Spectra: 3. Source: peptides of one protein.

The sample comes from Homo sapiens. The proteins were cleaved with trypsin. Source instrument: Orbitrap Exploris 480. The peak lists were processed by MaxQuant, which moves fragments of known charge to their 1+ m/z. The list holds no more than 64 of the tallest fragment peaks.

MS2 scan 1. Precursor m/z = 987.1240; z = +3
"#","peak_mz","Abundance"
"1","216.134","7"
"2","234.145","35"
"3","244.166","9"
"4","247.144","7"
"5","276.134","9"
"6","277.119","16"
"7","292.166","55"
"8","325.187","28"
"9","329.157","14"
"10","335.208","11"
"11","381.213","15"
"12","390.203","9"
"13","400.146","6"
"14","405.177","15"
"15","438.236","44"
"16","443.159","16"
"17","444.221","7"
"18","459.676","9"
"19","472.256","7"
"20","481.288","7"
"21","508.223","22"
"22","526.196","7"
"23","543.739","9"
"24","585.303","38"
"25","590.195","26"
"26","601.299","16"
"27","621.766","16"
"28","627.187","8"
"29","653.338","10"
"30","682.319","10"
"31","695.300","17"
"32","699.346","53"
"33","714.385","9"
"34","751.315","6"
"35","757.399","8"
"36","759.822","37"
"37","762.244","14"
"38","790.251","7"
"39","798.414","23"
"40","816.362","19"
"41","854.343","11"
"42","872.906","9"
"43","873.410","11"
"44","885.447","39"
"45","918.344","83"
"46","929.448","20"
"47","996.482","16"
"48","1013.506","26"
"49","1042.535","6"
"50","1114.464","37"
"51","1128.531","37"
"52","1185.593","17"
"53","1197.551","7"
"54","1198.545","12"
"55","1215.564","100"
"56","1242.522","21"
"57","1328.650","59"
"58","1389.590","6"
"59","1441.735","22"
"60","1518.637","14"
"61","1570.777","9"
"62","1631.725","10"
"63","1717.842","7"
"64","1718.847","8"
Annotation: 234.15 -> y2 +SK; 381.21 -> y3 +F; 438.24 -> y4 +G; 585.30 -> y5 +F; 699.35 -> y6 +N; 798.41 -> y7 +V; 885.45 -> y8 +S; 1013.51 -> y9 +Q; 1128.53 -> y10 +D; 1215.56 -> y11 +S; 1328.65 -> y12 +L; 1441.74 -> y13 +I; 1570.78 -> y14 +E; 1717.84 -> y15 +F; 1185.59 -> y21++; 292.17 -> b2 +KY; 443.16 -> b3 +C[Trioxidation]; 590.20 -> b4 +M[Oxidation]; 762.24 -> b6 +GD; 918.34 -> b7 +R; 459.68 -> b7++; 1114.46 -> b9 +PV; 1242.52 -> b10 +Q; 621.77 -> b10++; 1389.59 -> b11 +F; 695.30 -> b11++; 1518.64 -> b12 +E; 759.82 -> b12++; 1631.73 -> b13 +I; 816.36 -> b13++; 872.91 -> b14++ +L; 216.13 -> y2-H2O; 682.32 -> y6-NH3; 996.48 -> y9-NH3; 1197.55 -> y11-H2O; 1198.55 -> y11-NH3; 526.20 -> b4-CH4SO; 854.34 -> b7-CH4SO; 751.32 -> b12-NH3++; 276.13 -> int QF; 277.12 -> int FE; 325.19 -> int PVQ; 329.16 -> int GDR; 390.20 -> int FEI; 405.18 -> int QFE; 472.26 -> int PVQF; 481.29 -> int RPVQ; 601.30 -> int PVQFE; 714.39 -> int PVQFEI; 873.41 -> b14++ iso1; 1718.85 -> y15 iso1
Likeliest peptide: KYC[Trioxidation]M[Oxidation]GDRPVQFEILSDQSVNFGFSK
Est. probability: 0.90
Other possibilities: n/a

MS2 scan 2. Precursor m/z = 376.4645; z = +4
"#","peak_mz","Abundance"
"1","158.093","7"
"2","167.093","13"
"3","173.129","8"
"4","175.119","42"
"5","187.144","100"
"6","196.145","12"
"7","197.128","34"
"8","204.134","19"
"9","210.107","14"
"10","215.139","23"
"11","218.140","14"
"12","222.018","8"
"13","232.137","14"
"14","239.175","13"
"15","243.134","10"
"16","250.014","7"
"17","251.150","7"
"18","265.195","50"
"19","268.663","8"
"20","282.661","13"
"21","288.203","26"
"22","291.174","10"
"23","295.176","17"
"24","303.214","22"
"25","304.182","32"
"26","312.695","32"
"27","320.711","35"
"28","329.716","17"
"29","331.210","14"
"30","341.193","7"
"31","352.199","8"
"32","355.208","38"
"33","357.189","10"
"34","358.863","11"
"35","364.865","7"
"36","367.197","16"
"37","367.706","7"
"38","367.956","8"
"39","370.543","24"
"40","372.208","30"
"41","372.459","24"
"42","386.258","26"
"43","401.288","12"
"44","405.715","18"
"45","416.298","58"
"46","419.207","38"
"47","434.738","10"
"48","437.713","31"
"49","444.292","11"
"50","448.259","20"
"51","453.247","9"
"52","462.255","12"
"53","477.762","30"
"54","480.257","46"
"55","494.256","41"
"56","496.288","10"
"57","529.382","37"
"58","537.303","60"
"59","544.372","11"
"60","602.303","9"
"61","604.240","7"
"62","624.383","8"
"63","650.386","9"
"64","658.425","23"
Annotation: 303.21 -> y2 +RK; 416.30 -> y3 +L; 529.38 -> y4 +L; 265.20 -> y4++; 658.43 -> y5 +E; 329.72 -> y5++; 386.26 -> y6++ +L; 291.17 -> b5++; 320.71 -> y5-H2O++; 232.14 -> b4-NH3++; 282.66 -> b5-NH3++; 372.21 -> precursor-NH3++++; 352.20 -> int TLH; 453.25 -> int TLHT; 372.46 -> precursor-NH3++++ iso1
Likeliest peptide: KTLHTC[Trioxidation]LELLRK
Est. probability: 0.85
Other possibilities: none of these 0.15

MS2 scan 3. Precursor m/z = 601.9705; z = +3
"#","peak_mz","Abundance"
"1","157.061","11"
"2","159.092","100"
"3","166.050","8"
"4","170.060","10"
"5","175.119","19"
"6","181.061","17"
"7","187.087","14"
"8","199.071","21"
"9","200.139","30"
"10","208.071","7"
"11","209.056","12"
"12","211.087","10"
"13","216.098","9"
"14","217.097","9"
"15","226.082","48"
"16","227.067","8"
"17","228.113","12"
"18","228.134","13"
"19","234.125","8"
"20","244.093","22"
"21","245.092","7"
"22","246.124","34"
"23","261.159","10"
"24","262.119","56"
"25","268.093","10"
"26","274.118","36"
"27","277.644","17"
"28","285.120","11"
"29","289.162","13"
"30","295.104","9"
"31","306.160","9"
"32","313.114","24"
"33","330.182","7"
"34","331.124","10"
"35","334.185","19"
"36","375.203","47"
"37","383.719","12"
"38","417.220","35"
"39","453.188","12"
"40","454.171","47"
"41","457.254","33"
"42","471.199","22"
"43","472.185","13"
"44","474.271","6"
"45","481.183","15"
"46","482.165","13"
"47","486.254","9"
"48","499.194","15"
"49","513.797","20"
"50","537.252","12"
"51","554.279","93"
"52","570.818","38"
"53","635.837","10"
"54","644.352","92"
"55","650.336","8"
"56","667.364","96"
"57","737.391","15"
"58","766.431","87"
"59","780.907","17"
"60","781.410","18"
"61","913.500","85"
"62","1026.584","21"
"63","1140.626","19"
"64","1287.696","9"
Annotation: 175.12 -> y1 +R; 289.16 -> y2 +N; 417.22 -> y3 +Q; 554.28 -> y4 +H; 277.64 -> y4++; 667.36 -> y5 +I; 334.19 -> y5++; 766.43 -> y6 +V; 383.72 -> y6++; 913.50 -> y7 +F; 457.25 -> y7++; 1026.58 -> y8 +L; 513.80 -> y8++; 1140.63 -> y9 +N; 570.82 -> y9++; 1287.70 -> y10 +F; 644.35 -> y10++; 737.39 -> y11++ +W; 780.91 -> y12++ +S; 244.09 -> b2 +EN; 331.12 -> b3 +S; 537.25 -> y4-NH3; 650.34 -> y5-NH3; 375.20 -> y6-NH3++; 635.84 -> y10-NH3++; 226.08 -> b2-H2O; 227.07 -> b2-NH3; 313.11 -> b3-H2O; 499.19 -> b4-H2O; 216.10 -> a2; 200.14 -> int NL-CO; 228.13 -> int NL; 234.13 -> int FN-CO; 246.12 -> int SW-CO; 261.16 -> int LF; 262.12 -> int FN; 274.12 -> int SW; 474.27 -> int NLFV; 159.09 -> W immonium; 781.41 -> y12++ iso1
Likeliest peptide: ENSWFNLFVIHQNR
Est. probability: 0.99
Other possibilities: n/a

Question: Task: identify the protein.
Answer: Double-strand break repair protein MRE11 (MRE11, P49959).

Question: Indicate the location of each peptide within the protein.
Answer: KTLHTCLELLRK (70-81), KYCMGDRPVQFEILSDQSVNFGFSK (81-105), ENSWFNLFVIHQNR (207-220).

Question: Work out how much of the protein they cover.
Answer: 7% of the protein: 50 of 708 residues.